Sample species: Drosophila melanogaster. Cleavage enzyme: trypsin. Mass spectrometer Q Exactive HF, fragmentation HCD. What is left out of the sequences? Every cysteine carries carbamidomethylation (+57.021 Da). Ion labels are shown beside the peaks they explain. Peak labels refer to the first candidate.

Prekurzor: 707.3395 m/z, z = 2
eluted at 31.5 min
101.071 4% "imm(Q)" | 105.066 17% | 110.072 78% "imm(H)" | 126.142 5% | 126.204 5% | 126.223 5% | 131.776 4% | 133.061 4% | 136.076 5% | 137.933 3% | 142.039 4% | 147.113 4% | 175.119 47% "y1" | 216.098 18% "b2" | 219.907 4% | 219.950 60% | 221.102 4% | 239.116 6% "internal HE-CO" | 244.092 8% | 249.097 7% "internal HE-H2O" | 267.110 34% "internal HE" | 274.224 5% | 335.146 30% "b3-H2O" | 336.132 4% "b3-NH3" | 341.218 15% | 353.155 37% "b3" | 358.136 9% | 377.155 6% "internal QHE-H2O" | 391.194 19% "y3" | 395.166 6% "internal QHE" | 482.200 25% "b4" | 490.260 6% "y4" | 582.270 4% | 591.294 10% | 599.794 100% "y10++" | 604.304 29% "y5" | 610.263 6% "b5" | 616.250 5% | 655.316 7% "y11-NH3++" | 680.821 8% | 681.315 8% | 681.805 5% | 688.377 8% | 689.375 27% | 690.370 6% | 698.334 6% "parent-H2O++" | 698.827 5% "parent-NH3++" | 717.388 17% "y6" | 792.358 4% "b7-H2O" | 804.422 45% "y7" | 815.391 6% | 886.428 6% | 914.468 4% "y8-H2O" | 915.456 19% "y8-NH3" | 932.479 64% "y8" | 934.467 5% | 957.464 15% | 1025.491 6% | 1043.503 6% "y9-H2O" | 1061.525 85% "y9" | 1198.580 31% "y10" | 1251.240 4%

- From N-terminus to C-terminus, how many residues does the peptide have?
  The peptide is 12 residues long.

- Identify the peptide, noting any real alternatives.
  SQHEQSINVTDR
Conf.: almost certain
Other candidates: none found
Likely co-fragmented peptide: DQNVAASGGSDAPPK (2+), giving 147.113 (y1) | 244.092 (b2) | 341.218 (y3) | 358.136 (b3) | 815.391 (y9) | 886.428 (y10) | 957.464 (y11)